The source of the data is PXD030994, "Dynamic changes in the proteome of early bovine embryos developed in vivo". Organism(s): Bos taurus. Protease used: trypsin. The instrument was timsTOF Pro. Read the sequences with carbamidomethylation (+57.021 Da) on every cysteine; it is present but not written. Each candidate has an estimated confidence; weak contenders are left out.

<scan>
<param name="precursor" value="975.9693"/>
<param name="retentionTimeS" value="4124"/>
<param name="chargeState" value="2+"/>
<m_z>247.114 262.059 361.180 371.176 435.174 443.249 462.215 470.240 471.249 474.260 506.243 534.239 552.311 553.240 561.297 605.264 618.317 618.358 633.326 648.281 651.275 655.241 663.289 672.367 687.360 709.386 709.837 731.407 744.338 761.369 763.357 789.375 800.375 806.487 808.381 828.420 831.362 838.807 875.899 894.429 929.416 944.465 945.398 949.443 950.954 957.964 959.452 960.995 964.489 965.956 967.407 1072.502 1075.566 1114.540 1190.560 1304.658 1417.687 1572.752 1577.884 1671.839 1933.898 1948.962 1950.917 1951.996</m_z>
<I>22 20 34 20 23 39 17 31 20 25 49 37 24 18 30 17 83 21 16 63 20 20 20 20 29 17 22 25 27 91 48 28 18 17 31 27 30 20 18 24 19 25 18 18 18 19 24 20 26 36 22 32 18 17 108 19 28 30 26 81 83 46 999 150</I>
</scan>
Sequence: MM[Oxidation]VGVNISDEQLGSIADR
Confidence: tentative, 55%
Could also be: M[Oxidation]MVGVNISDEQLGSIADR (tentative, 45%)
Too few site-determining ions to place the modification firmly.
Source protein: Calcineurin B homologous protein 1 (CHP1, Q3SYS6); Position in protein: 141-158; Taxon: Bos taurus
Labelled peaks for the first candidate: 361.180 -> y3; 371.176 -> b4-CH4SO; 435.174 -> b4; 470.240 -> b5-CH4SO; 474.260 -> y4; 506.243 -> a5; 534.239 -> b5; 561.297 -> y5; 618.317 -> y6; 648.281 -> b6; 731.407 -> y7; 744.338 -> b7-NH3; 761.369 -> b7; 828.420 -> y16-NH3++; 831.362 -> b8-NH3; 1190.560 -> y11; 1417.687 -> y13; 1950.917 -> parent